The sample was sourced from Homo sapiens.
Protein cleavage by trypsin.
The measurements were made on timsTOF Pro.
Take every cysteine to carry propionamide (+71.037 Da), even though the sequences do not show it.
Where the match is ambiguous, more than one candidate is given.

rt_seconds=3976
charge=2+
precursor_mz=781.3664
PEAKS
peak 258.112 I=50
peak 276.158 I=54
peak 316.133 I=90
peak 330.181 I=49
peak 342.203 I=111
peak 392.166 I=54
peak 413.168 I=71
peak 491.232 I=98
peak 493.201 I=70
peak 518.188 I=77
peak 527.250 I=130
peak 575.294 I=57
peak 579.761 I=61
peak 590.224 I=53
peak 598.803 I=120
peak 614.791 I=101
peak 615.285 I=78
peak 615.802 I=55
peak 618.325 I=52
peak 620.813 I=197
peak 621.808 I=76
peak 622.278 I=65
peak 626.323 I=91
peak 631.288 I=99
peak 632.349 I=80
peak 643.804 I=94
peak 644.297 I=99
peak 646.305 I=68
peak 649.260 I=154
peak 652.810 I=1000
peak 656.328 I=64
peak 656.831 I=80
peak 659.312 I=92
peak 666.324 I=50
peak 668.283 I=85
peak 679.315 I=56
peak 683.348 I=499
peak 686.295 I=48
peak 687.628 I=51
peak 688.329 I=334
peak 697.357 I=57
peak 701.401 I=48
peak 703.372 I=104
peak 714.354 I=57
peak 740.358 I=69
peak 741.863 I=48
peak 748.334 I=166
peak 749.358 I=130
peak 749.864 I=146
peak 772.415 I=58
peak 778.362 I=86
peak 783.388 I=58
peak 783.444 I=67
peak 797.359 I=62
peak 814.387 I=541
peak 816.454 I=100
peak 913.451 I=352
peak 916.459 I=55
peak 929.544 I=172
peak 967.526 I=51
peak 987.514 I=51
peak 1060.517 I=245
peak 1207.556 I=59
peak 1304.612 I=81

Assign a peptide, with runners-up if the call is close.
{"ADAPM(ox)FVMGVNHEK": "98%"}

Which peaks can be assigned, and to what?
y11^2	652.810
y7	814.387
y6	683.348
y8	913.451
y12^2	688.329
y9	1060.517
y11-64^2	620.813
b7	748.334
b6	649.260
parent-64^2 13C	749.864
parent-64^2	749.358
y4	527.250
y11-17^2	644.297
PM(ox)FV internal	491.232
y11-18^2	643.804
y5	626.323
APM(ox) internal	316.133
y11	1304.612
y12-64^2 13C	656.831
y12-64^2	656.328
y7-17	797.359
y10	1207.556
y12-18^2	679.315
y2	276.158
PM(ox)F internal	392.166
b3	258.112
y6-17	666.324

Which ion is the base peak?
Peak m/z 652.810 -> y11^2: the last 11 residues (PMFVMGVNHEK), charge 2+.

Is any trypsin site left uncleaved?
Zero missed sites.